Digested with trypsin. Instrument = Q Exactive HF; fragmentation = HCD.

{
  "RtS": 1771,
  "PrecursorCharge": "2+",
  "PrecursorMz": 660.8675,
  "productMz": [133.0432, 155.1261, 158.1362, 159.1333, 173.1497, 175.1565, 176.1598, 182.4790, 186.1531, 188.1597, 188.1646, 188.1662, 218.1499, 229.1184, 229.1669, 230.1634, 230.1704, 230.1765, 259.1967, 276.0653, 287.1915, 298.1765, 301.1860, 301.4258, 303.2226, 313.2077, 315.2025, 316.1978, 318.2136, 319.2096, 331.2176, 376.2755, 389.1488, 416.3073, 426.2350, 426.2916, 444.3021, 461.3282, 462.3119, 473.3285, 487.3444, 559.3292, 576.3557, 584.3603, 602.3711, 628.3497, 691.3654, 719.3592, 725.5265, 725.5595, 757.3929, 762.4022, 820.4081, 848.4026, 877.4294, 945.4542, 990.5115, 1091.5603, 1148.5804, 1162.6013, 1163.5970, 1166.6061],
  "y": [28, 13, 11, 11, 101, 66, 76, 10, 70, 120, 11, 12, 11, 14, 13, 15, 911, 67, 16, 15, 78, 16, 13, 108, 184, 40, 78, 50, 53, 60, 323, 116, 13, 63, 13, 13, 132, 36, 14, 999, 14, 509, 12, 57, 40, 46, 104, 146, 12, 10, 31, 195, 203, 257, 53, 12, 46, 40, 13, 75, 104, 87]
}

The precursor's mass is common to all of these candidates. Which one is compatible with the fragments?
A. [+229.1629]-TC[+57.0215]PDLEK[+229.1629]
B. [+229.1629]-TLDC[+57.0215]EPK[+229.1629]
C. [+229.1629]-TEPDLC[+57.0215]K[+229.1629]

B, namely [+229.1629]-TLDC[+57.0215]EPK[+229.1629].

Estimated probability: 99%
Peaks accounted for: y(2)+ = 473.3285, whole tag = 230.1704, b(3)+ = 559.3292, b(1)+ = 331.2176, b(5)+ = 848.4026, a(5)+ = 820.4081, y(4)+ = 762.4022, a(1)+ = 303.2226, b(4)+ = 719.3592, b(2)+ = 444.3021, y(1)+ = 376.2755, a(4)+ = 691.3654, a(2)+ = 416.3073, y(3)-H2O+ = 584.3603, y(5)+ = 877.4294, y(6)+ = 990.5115, y(3)+ = 602.3711, C(cam) immonium = 133.0432, internal-DC[+57.0215] = 276.0653, internal-LD = 229.1184, internal-LDC[+57.0215] = 389.1488, b(2)-H2O+ = 426.2916, b(6)+ = 945.4542